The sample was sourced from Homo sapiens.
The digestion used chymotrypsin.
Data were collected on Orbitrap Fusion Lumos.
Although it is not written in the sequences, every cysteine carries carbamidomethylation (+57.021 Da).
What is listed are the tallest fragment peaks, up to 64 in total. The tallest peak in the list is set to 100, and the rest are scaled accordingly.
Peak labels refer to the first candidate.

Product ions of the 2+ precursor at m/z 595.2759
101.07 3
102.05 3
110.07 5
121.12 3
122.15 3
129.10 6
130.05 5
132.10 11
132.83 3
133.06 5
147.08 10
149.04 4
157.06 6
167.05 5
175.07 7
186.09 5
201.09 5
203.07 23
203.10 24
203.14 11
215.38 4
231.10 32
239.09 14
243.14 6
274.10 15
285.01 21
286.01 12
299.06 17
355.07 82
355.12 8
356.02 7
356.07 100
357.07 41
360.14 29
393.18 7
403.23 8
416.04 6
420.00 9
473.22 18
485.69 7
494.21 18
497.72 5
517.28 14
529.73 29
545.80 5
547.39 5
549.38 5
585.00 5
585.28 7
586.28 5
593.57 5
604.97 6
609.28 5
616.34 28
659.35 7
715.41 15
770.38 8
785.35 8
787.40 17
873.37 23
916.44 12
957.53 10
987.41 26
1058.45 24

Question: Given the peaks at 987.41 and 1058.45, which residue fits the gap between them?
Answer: The difference is 71.04, which corresponds to alanine (A), residue mass 71.04.

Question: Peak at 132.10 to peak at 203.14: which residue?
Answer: Observed 71.04, residue mass 71.04, matched to alanine (A).

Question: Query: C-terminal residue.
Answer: L/I = leucine or isoleucine.

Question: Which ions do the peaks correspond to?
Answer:
132.10  y1 +L
203.14  y2 +A
659.35  y6
787.40  y7 +Q
916.44  y8 +E
203.07  b2 +SD
274.10  b3 +A
873.37  b8
987.41  b9 +N
494.21  b9++
1058.45  b10 +A
529.73  b10++
770.38  y7-NH3
485.69  b9-NH3++
175.07  a2
586.28  prec-H2O++
101.07  imm. Q
102.05  imm. E

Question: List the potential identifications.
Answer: {"SDAEQRGENAL": "almost certain"}

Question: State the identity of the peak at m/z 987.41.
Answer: For m/z 987.41, the assignment is b9: the first 9 residues (SDAEQRGEN), charge 1+.

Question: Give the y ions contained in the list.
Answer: y1, y2, y6, y7 and y8.

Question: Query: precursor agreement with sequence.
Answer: m/z calculated: 595.2758. Resulting error: +0.1 ppm.

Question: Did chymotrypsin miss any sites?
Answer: None were missed.